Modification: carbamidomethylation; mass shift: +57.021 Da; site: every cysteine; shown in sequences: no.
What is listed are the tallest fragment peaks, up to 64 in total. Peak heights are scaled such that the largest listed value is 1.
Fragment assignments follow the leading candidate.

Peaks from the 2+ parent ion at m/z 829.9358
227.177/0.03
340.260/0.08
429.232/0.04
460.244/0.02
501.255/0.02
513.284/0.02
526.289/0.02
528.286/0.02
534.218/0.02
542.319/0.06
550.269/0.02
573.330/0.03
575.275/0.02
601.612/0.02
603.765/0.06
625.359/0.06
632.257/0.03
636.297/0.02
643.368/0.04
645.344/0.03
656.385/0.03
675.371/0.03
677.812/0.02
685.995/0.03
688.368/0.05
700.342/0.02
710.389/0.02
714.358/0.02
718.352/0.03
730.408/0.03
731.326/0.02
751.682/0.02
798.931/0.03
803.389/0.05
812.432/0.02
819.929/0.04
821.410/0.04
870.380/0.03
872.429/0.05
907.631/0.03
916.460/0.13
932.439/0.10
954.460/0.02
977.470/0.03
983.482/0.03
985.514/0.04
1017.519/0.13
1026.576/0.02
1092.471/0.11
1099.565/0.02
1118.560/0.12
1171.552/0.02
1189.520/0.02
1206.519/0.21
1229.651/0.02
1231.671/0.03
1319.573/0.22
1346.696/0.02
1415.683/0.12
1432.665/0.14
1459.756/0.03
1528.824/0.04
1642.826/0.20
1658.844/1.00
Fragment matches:
227.18 b2
340.26 b3
460.24 y4
501.26 IINC internal
575.28 y5
603.77 y10++
688.37 y6
710.39 b6-NH3
803.39 y7
821.41 parent-NH3++
932.44 y8
954.46 b8-NH3
1092.47 y9
1206.52 y10
1319.57 y11
1432.67 y12
1658.84 parent
First choice: LLIINCEDLDDLGR (90%)
Molecular formula: C70H119N19O25S | Calculated monoisotopic mass: 1657.8345 Da | Mass error: +13.6 ppm | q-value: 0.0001 | Observed mass: 1657.857 Da

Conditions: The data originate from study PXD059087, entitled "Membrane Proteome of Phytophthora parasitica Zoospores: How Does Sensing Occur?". This one is from Phytophthora nicotianae. Experimental condition: material: zoospore flagella membrane fraction; time: zoospore stage; medium: V8 liquid medium, then 2% water agar for 7 days, zoospores released in water; extract: membrane-enriched (Mem-PER), SDS-PAGE gel band in-gel tryptic digest. Digest: trypsin. Run on timsTOF Pro.